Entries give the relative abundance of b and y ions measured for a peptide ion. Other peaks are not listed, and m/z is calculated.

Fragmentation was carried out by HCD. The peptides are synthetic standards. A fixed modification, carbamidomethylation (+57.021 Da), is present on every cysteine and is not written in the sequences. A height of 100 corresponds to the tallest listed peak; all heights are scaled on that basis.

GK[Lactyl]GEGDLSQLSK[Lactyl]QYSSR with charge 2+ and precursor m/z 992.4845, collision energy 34
175.1190, 20 [y1]
258.1448, 30 [b2]
262.1510, 7 [y2]
315.1663, 19 [b3]
349.1830, 26 [y3]
444.2089, 11 [b4]
512.2463, 34 [y4]
640.3049, 35 [y5]
729.3414, 9 [b7]
840.4210, 30 [y6]
927.4531, 87 [y7]
1040.5371, 49 [y8]
1168.5957, 45 [y9]
1255.6277, 100 [y10]
1368.7118, 43 [y11]
1540.7601, 37 [y13]
1726.8242, 23 [y15]

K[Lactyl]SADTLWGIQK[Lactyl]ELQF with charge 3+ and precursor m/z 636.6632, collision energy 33
166.0863, 100 [y1]
288.1554, 9 [b2]
294.1448, 28 [y2]
359.1925, 12 [b3]
437.7189, 10 [b7++]
466.2296, 12 [b8++]
474.2195, 26 [b4]
575.2672, 33 [b5]
688.3512, 42 [b6]
874.4305, 16 [b7]
931.4520, 44 [b8]
1044.5360, 16 [b9]
1172.5946, 16 [b10]

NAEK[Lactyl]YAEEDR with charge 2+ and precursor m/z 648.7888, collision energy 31
175.1190, 35 [y1]
186.0873, 56 [b2]
290.1459, 19 [y2]
310.1377, 1 [y5++]
315.1299, 25 [b3]
419.1885, 17 [y3]
491.7274, 10 [y7++]
515.2460, 14 [b4]
548.2311, 31 [y4]
556.2487, 3 [y8++]
591.7673, 1 [y9++]
619.2682, 61 [y5]
678.3093, 2 [b5]
749.3464, 1 [b6]
782.3315, 100 [y6]
982.4476, 49 [y7]
1007.4316, 5 [b8]
1111.4902, 30 [y8]
1182.5273, 1 [y9]

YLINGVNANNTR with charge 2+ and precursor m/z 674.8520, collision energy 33
175.1190, 26 [y1]
277.1547, 71 [b2]
390.2096, 8 [y3]
504.2525, 10 [y4]
575.2896, 18 [y5]
689.3325, 62 [y6]
788.4009, 16 [y7]
845.4224, 61 [y8]
959.4653, 100 [y9]
1072.5494, 56 [y10]
1073.5375, 45 [b10]

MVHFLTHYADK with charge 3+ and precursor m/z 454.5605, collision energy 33
147.1128, 100 [y1]
167.0921, 4 [y3++]
231.1162, 12 [b2]
262.1397, 79 [y2]
317.1532, 20 [y5++]
333.1768, 58 [y3]
367.6770, 13 [y6++]
368.1751, 59 [b3]
433.7207, 7 [b7++]
496.2402, 74 [y4]
497.7533, 8 [y8++]
515.2435, 16 [b4]
515.2524, 16 [b8++]
566.2827, 33 [y9++]
628.3276, 17 [b5]
633.2991, 33 [y5]
734.3468, 47 [y6]
847.4308, 42 [y7]
994.4993, 30 [y8]